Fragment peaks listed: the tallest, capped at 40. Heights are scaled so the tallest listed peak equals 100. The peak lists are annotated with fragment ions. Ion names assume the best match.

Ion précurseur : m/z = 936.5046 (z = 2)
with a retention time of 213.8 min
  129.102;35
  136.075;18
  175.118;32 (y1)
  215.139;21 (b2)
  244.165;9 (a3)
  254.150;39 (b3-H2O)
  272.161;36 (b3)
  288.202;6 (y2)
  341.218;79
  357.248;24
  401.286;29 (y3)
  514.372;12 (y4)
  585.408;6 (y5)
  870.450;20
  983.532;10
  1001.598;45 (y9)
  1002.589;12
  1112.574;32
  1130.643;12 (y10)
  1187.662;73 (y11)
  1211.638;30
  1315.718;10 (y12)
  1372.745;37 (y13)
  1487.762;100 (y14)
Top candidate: ITGLDGQGESSELALLLR - firm, 99%
Mods: none; Elemental formula: C80H138N22O29; Mass error: -2.9 ppm; Cleavages seen: 13 of 17; From protein: Protein translocase subunit SecD (secD, A0A7Y7Z8R3); Protein positions: 414-431; Order not fixed by the main ion series: I1-T2, S10-L13

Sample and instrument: The sample is from Pseudomonas putida KT2440. Conditions of this sample: strain: PaW85 (KT2440 isogenic); material: whole cells; genotype: wild type; medium: M9 glucose + casamino acids; time: mid-log phase. Proteins were digested with trypsin. The instrument in this experiment was LTQ Orbitrap XL.